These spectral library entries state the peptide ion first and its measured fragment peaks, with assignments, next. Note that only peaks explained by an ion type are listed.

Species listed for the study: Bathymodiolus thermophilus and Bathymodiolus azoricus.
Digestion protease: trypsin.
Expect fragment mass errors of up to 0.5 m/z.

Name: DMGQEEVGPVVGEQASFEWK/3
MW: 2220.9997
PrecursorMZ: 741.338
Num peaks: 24
333.32 17 y(2)
462.35 33 y(3)
590.85 16 y(10)++ or b(12)-H2O++
609.39 63 y(4)
690.37 17 b(6)
696.45 42 y(5)
697.56 16 y(5) isotope
717.61 75 y(13)++
719.57 20 b(14)-H2O++
764.00 51 b(15)++
766.88 33 y(14)++
767.55 16 y(6)
789.24 49 b(7)
790.26 16 b(7) isotope
798.57 18 b(16)-H2O++
807.52 31 b(16)++
846.59 40 b(8)
872.02 42 b(17)-H2O++
895.59 28 y(7)
945.42 39 b(18)++
1038.41 100 b(19)++
1042.42 15 b(10)
1081.47 19 y(9)
1141.54 22 b(11)
ID confidence: 0.99

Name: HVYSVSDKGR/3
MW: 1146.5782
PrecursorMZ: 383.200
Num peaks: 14
209.16 17 a(2)
232.16 12 y(2)
237.18 24 b(2)
281.77 24 y(5)++
331.35 8 y(6)++
377.42 42 prec-H2O+++
447.46 15 y(8)-H2O++
456.52 100 y(8)++
475.40 16 y(4)
487.23 19 b(4) or b(9)++
506.02 49 y(9)++
562.39 27 y(5)
563.49 9 y(5) isotope
586.27 7 b(5)
ID confidence: 0.99

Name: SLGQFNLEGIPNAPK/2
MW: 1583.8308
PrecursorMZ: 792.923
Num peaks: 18
526.45 100 y(5)
629.29 6 b(6)-H2O
639.55 7 y(6)
692.90 11 y(13)++
696.49 18 y(7)
742.27 5 b(7)-H2O
743.38 7 b(7)-NH3
760.47 10 b(7)
825.60 11 y(8)
861.51 5 a(8)
871.40 7 b(8)-H2O
889.50 6 b(8)
938.64 6 y(9)
1052.51 12 y(10)
1059.43 61 b(10)
1199.61 8 y(11)
1270.53 7 b(12)
1341.61 10 b(13)
ID confidence: 0.99

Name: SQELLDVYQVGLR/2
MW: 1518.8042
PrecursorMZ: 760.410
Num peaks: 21
288.33 9 y(2)
345.36 55 y(3)
444.36 41 y(4)
458.19 11 b(4)
553.34 10 b(5)-H2O
571.32 23 b(5)
572.43 40 y(5)
686.34 14 b(6)
735.53 97 y(6)
785.30 41 b(7)
834.49 28 y(7)
930.44 9 b(8)-H2O
948.38 19 b(8)
949.52 100 y(8)
1062.58 53 y(9)
1076.29 39 b(9)
1157.47 12 b(10)-H2O or y(10)-H2O
1175.48 97 y(10) or b(10)
1232.53 24 b(11)
1304.65 21 y(11)
1345.65 15 b(12)
ID confidence: 0.99

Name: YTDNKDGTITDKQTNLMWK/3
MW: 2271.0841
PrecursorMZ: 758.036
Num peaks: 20
333.31 21 y(2)
464.35 18 y(3)
525.07 85 y(8)++
631.95 34 y(16)+++
670.46 56 y(17)+++
737.48 30 b(6)
738.33 15 b(6) isotope
740.92 47 b(13)++
792.32 25 y(6)
826.28 43 y(14)++
920.56 45 y(7)
921.49 16 y(7) isotope
946.95 25 y(16)++
961.64 35 b(17)-H2O++
970.72 58 b(17)++
1004.72 100 y(17)++
1008.40 32 b(9)
1048.48 20 y(8)
1049.66 15 y(8) isotope
1063.81 37 b(18)++
ID confidence: 0.99